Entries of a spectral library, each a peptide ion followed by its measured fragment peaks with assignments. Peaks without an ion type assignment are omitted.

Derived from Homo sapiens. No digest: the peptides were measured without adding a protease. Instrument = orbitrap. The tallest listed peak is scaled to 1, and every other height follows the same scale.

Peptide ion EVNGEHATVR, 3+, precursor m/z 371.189
84.045 = 0.24 [imm(E-H2O)]; 87.056 = 0.12 [imm(N)]; 110.072 = 0.31 [imm(H)]; 172.072 = 0.06 [int. NG]; 175.120 = 0.20 [y1];
201.124 = 0.24 [a2]; 209.103 = 0.04 [int. HA]; 211.108 = 0.08 [b2-H2O]; 274.188 = 0.07 [y2]; 347.685 = 0.06 [y6-H2O++];
375.236 = 0.21 [y3]; 446.274 = 0.57 [y4]; 583.333 = 1.00 [y5]; 769.399 = 0.47 [y7]; 866.414 = 0.96 [y8-NH3];
883.437 = 0.41 [y8]; 965.474 = 0.08 [y9-NH3]
ID confidence: almost certain